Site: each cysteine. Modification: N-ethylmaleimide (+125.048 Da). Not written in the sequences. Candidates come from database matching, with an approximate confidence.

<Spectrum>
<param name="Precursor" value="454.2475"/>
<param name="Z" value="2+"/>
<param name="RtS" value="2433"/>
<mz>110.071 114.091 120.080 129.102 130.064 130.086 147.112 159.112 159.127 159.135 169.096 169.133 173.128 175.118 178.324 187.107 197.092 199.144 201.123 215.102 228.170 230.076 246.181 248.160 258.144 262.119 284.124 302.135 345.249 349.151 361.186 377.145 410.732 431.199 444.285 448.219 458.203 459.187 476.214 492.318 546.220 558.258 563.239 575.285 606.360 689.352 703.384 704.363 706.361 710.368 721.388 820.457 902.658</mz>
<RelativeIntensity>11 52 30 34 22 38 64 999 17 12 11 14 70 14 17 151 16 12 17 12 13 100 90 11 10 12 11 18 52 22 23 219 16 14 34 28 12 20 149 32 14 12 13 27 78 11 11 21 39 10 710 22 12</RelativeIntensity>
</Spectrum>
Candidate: SVDNFVVK, probability 99%
Formula: C41H66N10O13 | Calculated mass: 906.4811 Da | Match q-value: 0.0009 | Order not shown by the fragments: none
Peak assignments:
147.112,y1
246.181,y2
345.249,y3
492.318,y4
606.360,y5
721.388,y6
820.457,y7
410.732,y7^2
187.107,b2
302.135,b3
563.239,b5
129.102,y1-18
130.086,y1-17
228.170,y2-18
703.384,y6-18
704.363,y6-17
169.096,b2-18
284.124,b3-18
546.220,b5-17
159.112,a2
199.144,internal VV
215.102,internal VD
230.076,internal DN
262.119,internal NF
361.186,internal NFV
377.145,internal DNF
476.214,internal VDNF
120.080,F immonium

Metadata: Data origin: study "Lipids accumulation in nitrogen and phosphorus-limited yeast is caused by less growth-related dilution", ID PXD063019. Species listed for the study: Yarrowia lipolytica and Rhodotorula toruloides. Conditions of this sample: strain: IFO0880; material: cells; method: label-free data-dependent acquisition, Orbitrap Fusion Lumos. The protease here was trypsin. The fragmentation method was HCD.